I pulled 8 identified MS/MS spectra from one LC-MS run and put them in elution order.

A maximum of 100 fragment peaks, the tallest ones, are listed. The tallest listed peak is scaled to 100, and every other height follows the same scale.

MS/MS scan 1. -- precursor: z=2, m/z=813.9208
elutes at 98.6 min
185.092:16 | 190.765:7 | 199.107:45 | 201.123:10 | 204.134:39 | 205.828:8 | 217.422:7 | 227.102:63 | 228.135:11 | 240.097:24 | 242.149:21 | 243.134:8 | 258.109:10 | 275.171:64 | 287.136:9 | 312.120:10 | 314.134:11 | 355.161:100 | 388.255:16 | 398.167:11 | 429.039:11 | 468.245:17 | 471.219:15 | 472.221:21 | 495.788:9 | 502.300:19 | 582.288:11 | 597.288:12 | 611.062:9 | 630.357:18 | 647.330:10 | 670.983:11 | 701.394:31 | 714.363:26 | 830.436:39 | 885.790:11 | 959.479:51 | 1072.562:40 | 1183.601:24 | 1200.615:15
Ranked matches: {"ISPEQLEEAQNIAGK": "99%"}
Fragment ions:
m/z 185.092: internal-SP
m/z 199.107: internal-PE-CO
m/z 201.123: b2
m/z 204.134: y2
m/z 227.102: internal-PE
m/z 228.135: internal-NI
m/z 240.097: internal-EQ-H2O
m/z 242.149: internal-QL
m/z 243.134: internal-LE
m/z 258.109: internal-EQ
m/z 275.171: y3
m/z 314.134: internal-SPE
m/z 355.161: internal-PEQ
m/z 388.255: y4
m/z 468.245: internal-PEQL
m/z 502.300: y5
m/z 597.288: internal-PEQLE
m/z 630.357: y6
m/z 701.394: y7
m/z 830.436: y8
m/z 959.479: y9
m/z 1072.562: y10
m/z 1183.601: y11-NH3
m/z 1200.615: y11

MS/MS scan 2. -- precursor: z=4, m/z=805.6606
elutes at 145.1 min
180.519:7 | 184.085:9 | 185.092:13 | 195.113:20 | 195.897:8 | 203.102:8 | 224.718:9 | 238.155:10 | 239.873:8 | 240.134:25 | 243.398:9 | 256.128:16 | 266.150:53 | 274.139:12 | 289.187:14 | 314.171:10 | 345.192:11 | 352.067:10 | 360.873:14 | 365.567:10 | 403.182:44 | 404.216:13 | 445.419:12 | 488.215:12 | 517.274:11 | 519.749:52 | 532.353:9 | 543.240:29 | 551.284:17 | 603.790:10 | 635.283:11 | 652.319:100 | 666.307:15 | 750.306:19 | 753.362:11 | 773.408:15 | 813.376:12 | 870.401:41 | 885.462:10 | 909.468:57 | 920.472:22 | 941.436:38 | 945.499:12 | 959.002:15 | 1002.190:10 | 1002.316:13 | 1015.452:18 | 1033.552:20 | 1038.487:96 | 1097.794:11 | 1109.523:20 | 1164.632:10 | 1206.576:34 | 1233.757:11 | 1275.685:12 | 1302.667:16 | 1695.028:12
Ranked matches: {"TTAELKEFLNKPAATSDVPPAPAGFDFDAAK": "99%"}
Fragment ions:
m/z 185.092: b2-H2O
m/z 195.113: internal-PP
m/z 203.102: b2
m/z 240.134: internal-PAA
m/z 256.128: b3-H2O
m/z 266.150: internal-PPA
m/z 274.139: b3
m/z 289.187: y3
m/z 314.171: b6-NH3++
m/z 403.182: b4
m/z 404.216: y4
m/z 488.215: internal-PAGFD
m/z 517.274: b9++
m/z 519.749: y10++
m/z 543.240: internal-PAATSD
m/z 551.284: y5
m/z 603.790: y12++
m/z 635.283: internal-PAGFDF
m/z 652.319: y13++
m/z 666.307: y6
m/z 773.408: b7
m/z 813.376: y7
m/z 870.401: y8
m/z 909.468: b17++
m/z 920.472: b8
m/z 941.436: y9
m/z 959.002: b18++
m/z 1033.552: b9
m/z 1038.487: y10
m/z 1109.523: y11
m/z 1206.576: y12
m/z 1275.685: b11

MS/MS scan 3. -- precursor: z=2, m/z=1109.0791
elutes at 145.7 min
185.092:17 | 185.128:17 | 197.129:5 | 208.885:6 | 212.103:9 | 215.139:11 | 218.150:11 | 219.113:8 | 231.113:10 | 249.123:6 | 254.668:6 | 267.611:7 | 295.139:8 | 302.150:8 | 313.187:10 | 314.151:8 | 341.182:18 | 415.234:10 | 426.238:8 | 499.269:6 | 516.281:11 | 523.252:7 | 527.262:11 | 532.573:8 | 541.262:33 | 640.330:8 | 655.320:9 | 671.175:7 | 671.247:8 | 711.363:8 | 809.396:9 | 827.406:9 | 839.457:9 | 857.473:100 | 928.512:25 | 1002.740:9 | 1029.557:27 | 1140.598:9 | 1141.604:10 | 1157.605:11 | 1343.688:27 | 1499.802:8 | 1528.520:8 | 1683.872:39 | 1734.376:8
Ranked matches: {"LAFTTPSGVWQTAPGGTLDVAK": "90%"}
Fragment ions:
m/z 185.092: internal-PS
m/z 185.128: b2
m/z 197.129: internal-TL-H2O
m/z 212.103: internal-PGG
m/z 215.139: internal-TL
m/z 218.150: y2
m/z 219.113: internal-AF
m/z 231.113: internal-FT-H2O
m/z 249.123: internal-FT
m/z 341.182: internal-PSGV
m/z 415.234: b4-H2O
m/z 516.281: b5-H2O
m/z 527.262: internal-PSGVW
m/z 541.262: internal-PGGTLD
m/z 655.320: internal-PSGVWQ
m/z 839.457: y9-H2O
m/z 857.473: y9
m/z 928.512: y10
m/z 1029.557: y11
m/z 1140.598: y12-NH3
m/z 1141.604: y12-NH3 isotope
m/z 1343.688: y13
m/z 1683.872: y17

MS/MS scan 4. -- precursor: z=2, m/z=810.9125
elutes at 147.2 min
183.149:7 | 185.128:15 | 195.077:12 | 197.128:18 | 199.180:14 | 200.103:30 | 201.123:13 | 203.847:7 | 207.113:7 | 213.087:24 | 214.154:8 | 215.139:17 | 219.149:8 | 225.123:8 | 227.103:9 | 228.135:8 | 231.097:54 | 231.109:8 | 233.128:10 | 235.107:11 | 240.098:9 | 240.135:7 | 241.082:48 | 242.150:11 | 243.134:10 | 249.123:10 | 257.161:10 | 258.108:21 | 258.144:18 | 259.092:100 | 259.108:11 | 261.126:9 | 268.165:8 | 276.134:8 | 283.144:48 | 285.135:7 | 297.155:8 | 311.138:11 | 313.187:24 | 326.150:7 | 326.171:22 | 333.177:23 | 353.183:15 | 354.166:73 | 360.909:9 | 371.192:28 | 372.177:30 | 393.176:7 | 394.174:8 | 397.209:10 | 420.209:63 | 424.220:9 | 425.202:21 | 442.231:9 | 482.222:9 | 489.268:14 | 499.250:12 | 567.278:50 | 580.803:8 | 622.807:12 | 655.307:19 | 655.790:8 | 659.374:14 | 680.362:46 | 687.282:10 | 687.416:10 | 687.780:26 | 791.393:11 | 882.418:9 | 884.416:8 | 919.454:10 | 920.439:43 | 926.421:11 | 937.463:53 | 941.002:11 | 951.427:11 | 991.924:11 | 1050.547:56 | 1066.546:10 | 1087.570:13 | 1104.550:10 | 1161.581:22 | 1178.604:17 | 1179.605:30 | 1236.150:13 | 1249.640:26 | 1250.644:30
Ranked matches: {"EELAQIQELFSGEK": "99%"}
Fragment ions:
m/z 185.128: internal-LA
m/z 200.103: internal-AQ
m/z 207.113: internal-FS-CO
m/z 214.154: internal-QI-CO
m/z 215.139: internal-EL-CO
m/z 225.123: internal-EL-H2O
m/z 231.097: a2
m/z 235.107: internal-FS
m/z 240.098: internal-QE-H2O
m/z 241.082: b2-H2O
m/z 242.150: internal-QI
m/z 243.134: internal-EL
m/z 258.108: internal-QE
m/z 258.144: y2-H2O
m/z 259.092: b2
m/z 313.187: internal-LAQ
m/z 333.177: y3
m/z 353.183: internal-IQE-H2O
m/z 354.166: b3-H2O
m/z 371.192: internal-IQE
m/z 372.177: b3
m/z 420.209: y4
m/z 425.202: b4-H2O
m/z 442.231: internal-ELAQ
m/z 499.250: internal-QIQE
m/z 567.278: y5
m/z 580.803: y10-H2O++
m/z 680.362: y6
m/z 791.393: y7-H2O
m/z 919.454: y8-H2O
m/z 920.439: y8-NH3
m/z 937.463: y8
m/z 1050.547: y9
m/z 1161.581: y10-NH3
m/z 1178.604: y10
m/z 1249.640: y11
m/z 1250.644: y11 isotope

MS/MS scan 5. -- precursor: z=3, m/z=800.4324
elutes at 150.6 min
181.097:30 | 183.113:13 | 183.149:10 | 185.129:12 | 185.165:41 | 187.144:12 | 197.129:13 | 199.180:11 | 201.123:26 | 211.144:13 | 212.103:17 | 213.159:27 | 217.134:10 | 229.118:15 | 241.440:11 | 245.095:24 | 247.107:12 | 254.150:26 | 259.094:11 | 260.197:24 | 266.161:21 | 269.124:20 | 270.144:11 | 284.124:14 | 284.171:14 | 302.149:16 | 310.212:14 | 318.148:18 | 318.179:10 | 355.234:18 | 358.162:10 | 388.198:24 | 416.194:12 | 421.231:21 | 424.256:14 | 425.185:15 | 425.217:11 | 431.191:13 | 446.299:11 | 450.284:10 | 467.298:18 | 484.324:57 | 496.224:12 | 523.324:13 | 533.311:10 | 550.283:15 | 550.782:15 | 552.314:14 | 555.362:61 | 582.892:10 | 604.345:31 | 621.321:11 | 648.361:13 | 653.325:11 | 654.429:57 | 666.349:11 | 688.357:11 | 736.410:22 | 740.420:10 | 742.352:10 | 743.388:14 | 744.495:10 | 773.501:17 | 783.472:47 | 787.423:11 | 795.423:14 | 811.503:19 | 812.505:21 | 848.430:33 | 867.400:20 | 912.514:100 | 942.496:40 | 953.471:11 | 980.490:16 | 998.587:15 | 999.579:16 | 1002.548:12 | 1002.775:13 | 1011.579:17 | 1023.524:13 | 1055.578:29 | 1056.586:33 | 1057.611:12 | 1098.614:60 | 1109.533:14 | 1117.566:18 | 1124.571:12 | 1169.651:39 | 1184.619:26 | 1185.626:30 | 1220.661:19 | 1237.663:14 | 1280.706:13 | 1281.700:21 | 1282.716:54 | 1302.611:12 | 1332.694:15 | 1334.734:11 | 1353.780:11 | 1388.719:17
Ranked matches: {"KVFASAPM(ox)PTAIASVEEVAPIVR": "90%"}
Fragment ions:
m/z 211.144: b2-NH3
m/z 270.144: internal-PTA
m/z 310.212: internal-PIV
m/z 318.179: internal-VFA
m/z 358.162: internal-VEE
m/z 467.298: y4-NH3
m/z 484.324: y4
m/z 533.311: b5
m/z 550.283: b11-H2O++
m/z 550.782: b11-NH3++
m/z 555.362: y5
m/z 604.345: b6
m/z 654.429: y6
m/z 783.472: y7
m/z 848.430: b8
m/z 912.514: y8
m/z 1011.579: y9
m/z 1098.614: y10
m/z 1117.566: b11
m/z 1169.651: y11
m/z 1282.716: y12
m/z 1353.780: y13
m/z 1388.719: b14

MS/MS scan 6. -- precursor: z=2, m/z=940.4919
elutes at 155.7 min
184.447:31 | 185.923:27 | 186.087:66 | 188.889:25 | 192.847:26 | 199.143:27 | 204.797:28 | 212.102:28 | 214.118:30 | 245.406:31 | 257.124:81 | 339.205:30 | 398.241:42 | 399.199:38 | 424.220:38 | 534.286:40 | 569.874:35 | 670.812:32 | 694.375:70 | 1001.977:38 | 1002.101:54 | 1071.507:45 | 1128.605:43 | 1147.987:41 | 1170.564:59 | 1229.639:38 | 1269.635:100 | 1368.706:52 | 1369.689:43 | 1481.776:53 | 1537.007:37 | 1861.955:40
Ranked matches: {"AAAGQIVVVDDFSFEAIK": "90%"}
Fragment ions:
m/z 214.118: b3
m/z 257.124: internal-AGQ
m/z 398.241: internal-GQIV
m/z 399.199: b5
m/z 694.375: y6
m/z 1071.507: y9
m/z 1170.564: y10
m/z 1269.635: y11
m/z 1368.706: y12
m/z 1481.776: y13

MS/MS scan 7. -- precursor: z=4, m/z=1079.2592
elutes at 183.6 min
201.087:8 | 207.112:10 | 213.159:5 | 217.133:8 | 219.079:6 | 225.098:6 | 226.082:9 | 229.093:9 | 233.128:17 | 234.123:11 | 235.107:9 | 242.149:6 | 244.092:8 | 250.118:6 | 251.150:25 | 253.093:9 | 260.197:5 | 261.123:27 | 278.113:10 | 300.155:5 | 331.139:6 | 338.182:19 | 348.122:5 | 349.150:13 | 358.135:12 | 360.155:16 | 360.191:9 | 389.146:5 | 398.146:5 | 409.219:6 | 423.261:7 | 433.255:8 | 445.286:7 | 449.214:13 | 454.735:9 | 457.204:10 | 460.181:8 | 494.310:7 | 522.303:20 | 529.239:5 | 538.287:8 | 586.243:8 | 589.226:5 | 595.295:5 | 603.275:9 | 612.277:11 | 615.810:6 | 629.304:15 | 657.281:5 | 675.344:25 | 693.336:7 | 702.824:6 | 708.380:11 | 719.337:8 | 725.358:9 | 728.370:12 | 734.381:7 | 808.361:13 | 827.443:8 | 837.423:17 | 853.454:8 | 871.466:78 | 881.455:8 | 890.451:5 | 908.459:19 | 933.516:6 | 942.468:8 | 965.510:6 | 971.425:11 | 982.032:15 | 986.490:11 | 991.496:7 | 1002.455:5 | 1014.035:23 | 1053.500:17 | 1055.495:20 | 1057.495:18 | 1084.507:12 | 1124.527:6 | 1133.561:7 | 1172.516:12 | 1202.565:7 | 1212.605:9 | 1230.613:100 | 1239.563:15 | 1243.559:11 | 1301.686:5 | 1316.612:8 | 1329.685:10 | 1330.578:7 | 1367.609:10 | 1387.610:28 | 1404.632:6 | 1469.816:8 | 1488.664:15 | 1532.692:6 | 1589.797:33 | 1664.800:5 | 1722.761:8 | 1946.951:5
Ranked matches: {"IHSLAWEAM(ox)FNSFLQNYAEVNNEPYVPFDPVHDYLK": "99%"}
Fragment ions:
m/z 201.087: internal-EA
m/z 207.112: internal-SF-CO
m/z 217.133: b4-H2O++
m/z 219.079: internal-AM(ox)
m/z 225.098: internal-HS
m/z 226.082: internal-NE-H2O
m/z 229.093: internal-NN
m/z 233.128: internal-PY-CO
m/z 235.107: internal-SF
m/z 242.149: internal-LQ
m/z 244.092: internal-NE
m/z 250.118: internal-NY-CO
m/z 251.150: b2
m/z 253.093: internal-HD
m/z 260.197: y2
m/z 261.123: internal-PY
m/z 278.113: internal-NY
m/z 300.155: internal-AEV
m/z 331.139: internal-FNS-H2O
m/z 338.182: b3
m/z 348.122: internal-EAM(ox)
m/z 349.150: internal-FNS
m/z 358.135: internal-NNE
m/z 360.155: internal-PFD
m/z 360.191: internal-PYV
m/z 409.219: internal-HSLA
m/z 423.261: y3
m/z 433.255: b4-H2O
m/z 449.214: internal-DPVH
m/z 454.735: b8++
m/z 457.204: internal-EVNN
m/z 494.310: a5
m/z 522.303: b5
m/z 529.239: internal-HDYL
m/z 538.287: y4
m/z 612.277: internal-PVHDY
m/z 615.810: y10++
m/z 675.344: y5
m/z 693.336: internal-PFDPVH
m/z 708.380: b6
m/z 719.337: internal-PYVPFD
m/z 725.358: internal-PVHDYL
m/z 837.423: b7
m/z 853.454: y7-H2O
m/z 871.466: y7
m/z 890.451: b8-H2O
m/z 908.459: b8
m/z 986.490: y8
m/z 991.496: b9-CH4SO
m/z 1055.495: b9
m/z 1133.561: y9
m/z 1202.565: b10
m/z 1212.605: y10-H2O
m/z 1230.613: y10
m/z 1316.612: b11
m/z 1329.685: y11
m/z 1532.692: b13-H2O
m/z 1589.797: y13
Probably co-isolated: LRDVSYFGDADQFSFTGSADDDVVYQYR, charge 3, m/z 1079.48; its peaks: y4 629.304, y5 728.370, b6 734.381, y6 827.443, b7 881.455, y7 942.468, b9 1053.500, y8 1057.495, y9 1172.516, b11 1239.563, y10 1243.559, y12 1387.610, y13 1488.664, y15 1722.761

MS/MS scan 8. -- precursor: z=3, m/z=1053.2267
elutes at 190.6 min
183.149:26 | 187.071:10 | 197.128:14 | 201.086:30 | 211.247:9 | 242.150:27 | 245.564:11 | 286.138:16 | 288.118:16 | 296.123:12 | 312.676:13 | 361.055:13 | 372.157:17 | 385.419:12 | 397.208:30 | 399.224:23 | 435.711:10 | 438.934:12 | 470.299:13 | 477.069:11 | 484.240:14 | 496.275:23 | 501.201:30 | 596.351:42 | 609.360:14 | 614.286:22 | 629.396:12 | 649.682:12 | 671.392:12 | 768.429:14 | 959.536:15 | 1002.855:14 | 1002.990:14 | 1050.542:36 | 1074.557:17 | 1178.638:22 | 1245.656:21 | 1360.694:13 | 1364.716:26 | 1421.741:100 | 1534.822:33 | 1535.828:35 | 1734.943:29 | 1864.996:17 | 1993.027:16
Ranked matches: {"GLAESPIGEVLVEESLIGWKEYELEVIR": "90%"}
Fragment ions:
m/z 242.150: b3
m/z 286.138: internal-GEV
m/z 288.118: internal-AES
m/z 397.208: internal-PIGE
m/z 399.224: internal-IGEV
m/z 496.275: internal-PIGEV
m/z 609.360: internal-PIGEVL
m/z 629.396: y5
m/z 1050.542: y8
m/z 1178.638: y9
m/z 1245.656: y21++
m/z 1364.716: y10
m/z 1421.741: y11
m/z 1534.822: y12
m/z 1535.828: y12 isotope
m/z 1734.943: y14
m/z 1993.027: y16

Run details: Source species: Chlorobaculum tepidum TLS. Digest: trypsin. The data were collected using HCD fragmentation.